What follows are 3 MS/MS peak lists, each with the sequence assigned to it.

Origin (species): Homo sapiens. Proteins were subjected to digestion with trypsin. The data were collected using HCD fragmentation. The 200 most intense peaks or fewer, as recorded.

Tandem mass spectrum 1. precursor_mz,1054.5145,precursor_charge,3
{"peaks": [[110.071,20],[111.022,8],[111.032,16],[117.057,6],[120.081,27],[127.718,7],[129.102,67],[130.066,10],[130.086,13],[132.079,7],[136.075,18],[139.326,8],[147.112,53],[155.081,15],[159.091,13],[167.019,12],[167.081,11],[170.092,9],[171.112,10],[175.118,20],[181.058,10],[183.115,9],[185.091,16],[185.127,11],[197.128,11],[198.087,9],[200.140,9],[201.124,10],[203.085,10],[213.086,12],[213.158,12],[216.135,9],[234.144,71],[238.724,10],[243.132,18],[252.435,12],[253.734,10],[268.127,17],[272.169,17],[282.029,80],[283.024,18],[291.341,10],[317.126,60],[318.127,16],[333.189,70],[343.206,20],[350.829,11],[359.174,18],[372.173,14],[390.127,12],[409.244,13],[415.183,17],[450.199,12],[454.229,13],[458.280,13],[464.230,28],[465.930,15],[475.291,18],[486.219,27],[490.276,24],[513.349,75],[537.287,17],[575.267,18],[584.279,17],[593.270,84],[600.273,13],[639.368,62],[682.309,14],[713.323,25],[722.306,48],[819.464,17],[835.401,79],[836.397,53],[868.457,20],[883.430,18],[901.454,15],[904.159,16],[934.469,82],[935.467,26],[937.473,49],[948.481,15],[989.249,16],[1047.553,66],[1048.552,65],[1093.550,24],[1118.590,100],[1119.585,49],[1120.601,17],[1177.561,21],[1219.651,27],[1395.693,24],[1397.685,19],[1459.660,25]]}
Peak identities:
y1+	147.112
y2+	333.189
y3+	464.230
y4+	593.270
y5+	722.306
y6+	835.401
y7+	934.469
y8+	1047.553
y9+	1118.590
b2+	203.085
b3+	317.126
b13+	1459.660
y1-H2O+	129.102
y1-NH3+	130.086
y4-H2O+	575.267
b11-H2O++	600.273
internal-STE	318.127
internal-LEE	372.173
internal-PSTE	415.183
internal-PSTEA	486.219
immonium H	110.071
immonium F	120.081
immonium W	159.091
y6+ isotope	836.397
y7+ isotope	935.467
y8+ isotope	1048.552
y9+ isotope	1119.585
Suggested sequence: MANLM[Oxidation]GIEFHGELPSTEAVALVLEEMWK
Match probability: 90%
Chemical formula: C141H221N33O43S3 | Error: -2.1 ppm | Protein match: Tubulin--tyrosine ligase-like protein 12 (TTLL12, Q14166) | Organism: Homo sapiens | Observed mass: 3160.522 Da

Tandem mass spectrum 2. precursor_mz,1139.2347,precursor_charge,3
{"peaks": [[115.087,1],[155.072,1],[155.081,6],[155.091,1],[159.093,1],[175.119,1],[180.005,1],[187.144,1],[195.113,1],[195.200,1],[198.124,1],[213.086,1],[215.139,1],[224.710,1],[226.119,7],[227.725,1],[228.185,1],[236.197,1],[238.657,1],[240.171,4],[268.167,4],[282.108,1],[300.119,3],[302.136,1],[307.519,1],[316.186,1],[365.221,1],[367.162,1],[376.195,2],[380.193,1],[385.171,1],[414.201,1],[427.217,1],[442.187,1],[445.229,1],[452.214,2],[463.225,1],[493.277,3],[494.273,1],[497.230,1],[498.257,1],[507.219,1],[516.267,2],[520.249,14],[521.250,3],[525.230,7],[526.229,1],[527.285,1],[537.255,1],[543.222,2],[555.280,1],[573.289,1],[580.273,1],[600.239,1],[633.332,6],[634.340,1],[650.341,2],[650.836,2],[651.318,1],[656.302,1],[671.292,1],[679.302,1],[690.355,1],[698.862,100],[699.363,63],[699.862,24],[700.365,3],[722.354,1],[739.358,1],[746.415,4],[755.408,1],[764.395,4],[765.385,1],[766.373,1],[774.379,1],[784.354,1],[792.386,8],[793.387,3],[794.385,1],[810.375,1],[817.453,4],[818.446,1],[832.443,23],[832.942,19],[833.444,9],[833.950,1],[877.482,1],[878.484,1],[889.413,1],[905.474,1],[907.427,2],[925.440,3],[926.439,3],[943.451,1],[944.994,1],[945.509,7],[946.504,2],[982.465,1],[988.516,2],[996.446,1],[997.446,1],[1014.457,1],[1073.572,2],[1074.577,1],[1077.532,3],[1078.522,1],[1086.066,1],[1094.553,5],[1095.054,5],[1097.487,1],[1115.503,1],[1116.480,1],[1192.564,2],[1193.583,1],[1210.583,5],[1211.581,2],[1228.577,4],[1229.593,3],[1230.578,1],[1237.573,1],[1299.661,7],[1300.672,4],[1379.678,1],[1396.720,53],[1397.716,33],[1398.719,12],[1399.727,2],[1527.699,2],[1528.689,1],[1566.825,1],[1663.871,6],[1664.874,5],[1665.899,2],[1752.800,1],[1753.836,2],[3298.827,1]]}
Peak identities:
y1+	175.119
y4+	376.195
y5+	463.225
y6+	520.249
y7+	633.332
y8+	746.415
y9+	817.453
y10+	945.509
y11+	1073.572
y13+	1299.661
y13++	650.341
y14+	1396.720
y14++	698.862
y15++	755.408
y16+	1566.825
y17+	1663.871
y17++	832.443
y19++	944.994
y20++	988.516
y22++	1094.553
b2+	215.139
b3+	316.186
b4+	445.229
b5+	516.267
b6+	573.289
b9+	943.451
b11+	1115.503
b12+	1228.577
b15+	1527.699
b17+	1752.800
y14-NH3++	690.355
b4-H2O+	427.217
b5-H2O+	498.257
b6-H2O+	555.280
b8-H2O+	739.358
b9-H2O+	925.440
b10-H2O+	982.465
b11-H2O+	1097.487
b12-H2O+	1210.583
a2+	187.144
internal-GP	155.081
internal-PP	195.113
internal-PQ-CO	198.124
internal-PD	213.086
internal-PQ	226.119
internal-PGL	268.167
internal-PDS-H2O	282.108
internal-PDS	300.119
internal-TEA	302.136
internal-PGLP	365.221
internal-PQPG	380.193
internal-PPEQ	452.214
internal-PQPGL	493.277
internal-PDSPQ	525.230
internal-PSWGD	543.222
internal-PPEQQ	580.273
internal-PSWGDL	656.302
immonium W	159.093
y6+ isotope	521.250
internal-PDSPQ isotope	526.229
y7+ isotope	634.340
y14++ isotope	699.363
y14++ 2nd isotope	699.862
y14++ 3rd isotope	700.365
y17++ isotope	832.942
y17++ 2nd isotope	833.444
y17++ 3rd isotope	833.950
b9-H2O+ isotope	926.439
y10+ isotope	946.504
y11+ isotope	1074.577
y22++ isotope	1095.054
b12-H2O+ isotope	1211.581
y13+ isotope	1300.672
y14+ isotope	1397.716
y14+ 2nd isotope	1398.719
y14+ 3rd isotope	1399.727
y17+ isotope	1664.874
Suggested sequence: TITEAGPSWGDLPDSPQPGLPPEQQALLGSGGSR
Match probability: 99%
Chemical formula: C148H231N41O52 | Error: +3.8 ppm | Protein match: Tumor necrosis factor receptor superfamily member 19L (RELT, Q969Z4) | Organism: Homo sapiens | Observed mass: 3414.682 Da

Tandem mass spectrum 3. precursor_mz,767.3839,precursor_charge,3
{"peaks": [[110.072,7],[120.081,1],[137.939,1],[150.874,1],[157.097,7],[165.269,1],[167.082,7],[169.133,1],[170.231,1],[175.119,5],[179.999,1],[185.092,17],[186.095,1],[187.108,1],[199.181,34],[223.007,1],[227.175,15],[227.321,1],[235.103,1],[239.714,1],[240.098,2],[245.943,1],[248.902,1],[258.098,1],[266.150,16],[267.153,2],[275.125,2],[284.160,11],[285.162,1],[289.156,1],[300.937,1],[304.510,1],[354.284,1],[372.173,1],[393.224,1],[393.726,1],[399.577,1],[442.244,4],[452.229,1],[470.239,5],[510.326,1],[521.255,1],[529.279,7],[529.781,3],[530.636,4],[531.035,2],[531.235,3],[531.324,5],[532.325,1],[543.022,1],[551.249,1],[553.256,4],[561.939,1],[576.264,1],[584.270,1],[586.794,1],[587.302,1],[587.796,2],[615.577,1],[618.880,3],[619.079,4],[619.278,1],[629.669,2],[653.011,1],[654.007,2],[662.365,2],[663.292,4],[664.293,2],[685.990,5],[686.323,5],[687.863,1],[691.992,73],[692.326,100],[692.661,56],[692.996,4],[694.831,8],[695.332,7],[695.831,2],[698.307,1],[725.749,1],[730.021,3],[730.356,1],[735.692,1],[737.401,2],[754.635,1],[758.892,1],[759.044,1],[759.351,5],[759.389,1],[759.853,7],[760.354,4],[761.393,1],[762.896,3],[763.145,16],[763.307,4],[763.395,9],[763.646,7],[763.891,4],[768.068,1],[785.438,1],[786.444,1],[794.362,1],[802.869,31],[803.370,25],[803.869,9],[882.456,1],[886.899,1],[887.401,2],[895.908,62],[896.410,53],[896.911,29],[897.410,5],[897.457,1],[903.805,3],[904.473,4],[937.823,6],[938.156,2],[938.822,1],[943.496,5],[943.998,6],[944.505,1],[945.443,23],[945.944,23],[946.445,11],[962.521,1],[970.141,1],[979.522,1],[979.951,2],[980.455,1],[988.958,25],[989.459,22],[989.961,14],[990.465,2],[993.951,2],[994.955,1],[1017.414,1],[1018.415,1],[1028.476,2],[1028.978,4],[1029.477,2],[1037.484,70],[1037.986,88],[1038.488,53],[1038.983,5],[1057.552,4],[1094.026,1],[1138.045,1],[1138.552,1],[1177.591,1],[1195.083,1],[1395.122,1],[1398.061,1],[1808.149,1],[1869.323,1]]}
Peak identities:
y1+	175.119
y6+	785.438
y6++	393.224
y10+	1057.552
y10++	529.279
y11++	586.794
y13++	694.831
y14++	759.351
y15++	802.869
y16++	895.908
y17++	945.443
y18++	988.958
y19++	1037.484
y19+++	691.992
y20++	1094.026
b2+	227.175
b5+	510.326
y15-NH3++	794.362
y16-H2O++	886.899
y16-NH3++	887.401
y18-H2O++	979.951
y19-H2O++	1028.476
y19-NH3++	1028.978
a2+	199.181
internal-PS-CO	157.097
internal-PS-H2O	167.082
internal-PS	185.092
internal-SV	187.108
internal-PSV-H2O	266.150
internal-PSV	284.160
internal-PSVW	470.239
internal-PS isotope	186.095
internal-PSV-H2O isotope	267.153
internal-PSV isotope	285.162
y10++ isotope	529.781
y19+++ isotope	692.326
y19+++ 2nd isotope	692.661
y19+++ 3rd isotope	692.996
y13++ isotope	695.332
y13++ 2nd isotope	695.831
y14++ isotope	759.853
y14++ 2nd isotope	760.354
y15++ isotope	803.370
y15++ 2nd isotope	803.869
y16++ isotope	896.410
y16++ 2nd isotope	896.911
y16++ 3rd isotope	897.410
y17++ isotope	945.944
y17++ 2nd isotope	946.445
y18-H2O++ isotope	980.455
y18++ isotope	989.459
y18++ 2nd isotope	989.961
y18++ 3rd isotope	990.465
y19-NH3++ isotope	1029.477
y19++ isotope	1037.986
y19++ 2nd isotope	1038.488
y19++ 3rd isotope	1038.983
Suggested sequence: LLPSVWSESEDGAGSPPPYRR
Match probability: 99%
Chemical formula: C102H154N28O33 | Error: +2.8 ppm | Protein match: Methyl-CpG-binding domain protein 1 (MBD1, Q9UIS9) | Organism: Homo sapiens | Observed mass: 2299.130 Da